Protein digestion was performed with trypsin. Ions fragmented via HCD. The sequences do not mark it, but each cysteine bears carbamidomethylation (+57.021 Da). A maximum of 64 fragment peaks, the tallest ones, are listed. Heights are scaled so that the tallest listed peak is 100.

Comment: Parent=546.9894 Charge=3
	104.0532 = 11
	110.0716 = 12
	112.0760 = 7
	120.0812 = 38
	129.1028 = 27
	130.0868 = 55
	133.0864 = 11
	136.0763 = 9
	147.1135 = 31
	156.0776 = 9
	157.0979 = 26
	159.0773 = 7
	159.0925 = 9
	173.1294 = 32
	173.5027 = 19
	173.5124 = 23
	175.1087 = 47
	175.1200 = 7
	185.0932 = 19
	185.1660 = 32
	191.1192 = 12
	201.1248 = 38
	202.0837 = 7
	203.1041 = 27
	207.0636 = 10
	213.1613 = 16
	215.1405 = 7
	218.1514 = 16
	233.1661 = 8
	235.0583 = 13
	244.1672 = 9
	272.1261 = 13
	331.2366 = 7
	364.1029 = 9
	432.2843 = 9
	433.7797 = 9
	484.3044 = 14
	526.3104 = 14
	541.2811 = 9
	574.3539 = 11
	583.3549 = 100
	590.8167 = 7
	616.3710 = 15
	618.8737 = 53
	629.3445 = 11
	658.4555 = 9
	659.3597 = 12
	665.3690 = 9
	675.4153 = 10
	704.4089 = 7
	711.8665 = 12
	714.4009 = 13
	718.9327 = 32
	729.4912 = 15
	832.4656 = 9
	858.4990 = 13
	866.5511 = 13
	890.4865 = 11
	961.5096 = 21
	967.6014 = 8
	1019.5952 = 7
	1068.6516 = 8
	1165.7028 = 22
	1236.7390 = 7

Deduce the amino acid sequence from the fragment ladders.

At charge 3+, a precursor m/z of 546.9894 gives a neutral mass of 1637.946 Da.

y-ion series, C-terminus onward, starting at 19.018 (water plus a proton):
y1 147.1135: +128.0957 = K
y2 218.1514: +71.0379 = A
y3 331.2366: +113.0852 = L/I
y4 432.2843: +101.0477 = T
y6 658.4555: +226.1712 = tentatively L/I + L/I
y7 729.4912: +71.0357 = A
y8 866.5511: +137.0599 = H
y9 967.6014: +101.0503 = T
y10 1068.6516: +101.0502 = T
y11 1165.7028: +97.0512 = P
y12 1236.7390: +71.0362 = A
Subtracting the last y ion from MH+: 402.21 = a gap of unknown composition

Putting the steps together: <402.21>APTTHA<226.1712>TLAK. This is not a full sequence. Any L could be I.

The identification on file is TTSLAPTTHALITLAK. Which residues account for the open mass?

- TTSL: calculated 402.211, observed 402.21
- LI: calculated 226.168, observed 226.1712
Calculated mass 1637.935 Da; observed 1637.946 Da.

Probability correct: 99%
Fragment matches: {"110.0716": "imm H", "129.1028": "y1-H2O+", "130.0868": "y1-NH3+", "147.1135": "y1+", "175.1087": "a2+", "185.0932": "b2-H2O+", "201.1248": "y2-NH3+", "203.1041": "b2+", "215.1405": "int(IT)", "218.1514": "y2+", "272.1261": "b3-H2O+", "331.2366": "y3+", "432.2843": "y4+", "433.7797": "y8++", "484.3044": "y9++", "526.3104": "y10-NH3++", "574.3539": "y11-H2O++", "583.3549": "y11++", "618.8737": "y12++", "658.4555": "y6+", "675.4153": "y13++", "718.9327": "y14++", "729.4912": "y7+", "866.5511": "y8+", "967.6014": "y9+", "1068.6516": "y10+", "1165.7028": "y11+", "1236.7390": "y12+"}